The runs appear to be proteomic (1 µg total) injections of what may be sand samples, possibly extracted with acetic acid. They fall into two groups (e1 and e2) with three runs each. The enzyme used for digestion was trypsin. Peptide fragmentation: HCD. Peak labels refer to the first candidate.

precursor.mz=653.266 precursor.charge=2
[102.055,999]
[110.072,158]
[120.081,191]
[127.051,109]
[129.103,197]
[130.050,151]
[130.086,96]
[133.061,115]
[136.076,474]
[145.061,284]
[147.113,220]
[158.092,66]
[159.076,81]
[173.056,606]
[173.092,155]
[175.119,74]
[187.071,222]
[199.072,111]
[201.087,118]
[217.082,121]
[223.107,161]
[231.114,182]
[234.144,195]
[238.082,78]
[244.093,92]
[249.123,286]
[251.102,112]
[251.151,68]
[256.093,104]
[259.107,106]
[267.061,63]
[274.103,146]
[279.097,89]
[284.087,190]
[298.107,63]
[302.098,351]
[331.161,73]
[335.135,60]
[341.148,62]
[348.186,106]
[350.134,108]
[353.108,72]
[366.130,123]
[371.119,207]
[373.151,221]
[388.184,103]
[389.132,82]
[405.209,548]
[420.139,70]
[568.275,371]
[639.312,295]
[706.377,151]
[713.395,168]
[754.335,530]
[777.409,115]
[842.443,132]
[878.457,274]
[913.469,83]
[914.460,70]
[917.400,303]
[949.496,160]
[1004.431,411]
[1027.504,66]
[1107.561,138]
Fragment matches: y1 147.113, y2 234.144, y3 348.186, y4 405.209, y5 568.275, y6 639.312, y7 754.335, y8 917.400, y9 1004.431, b2 173.056, b3 302.098, b4 389.132, y1-H2O 129.103, y1-NH3 130.086, y3-NH3 331.161, y4-NH3 388.184, b3-H2O 284.087, b4-H2O 371.119, a2 145.061, a3 274.103, internal GE-CO 159.076, internal GE 187.071, internal ES-H2O 199.072, internal ES 217.082, internal SY-CO 223.107, internal SY 251.102, internal YD 279.097, internal YGN 335.135, internal YDA 350.134, internal SYD 366.130, imm(E) 102.055, imm(Y) 136.076
Candidates, best first:
* DGESYDAYGNSK [0.99]
Chemical formula: C54H76N14O24
Theoretical neutral mass: 1304.5157 Da
Measured neutral mass: 1304.517 Da
Order taken from the database: D1-G2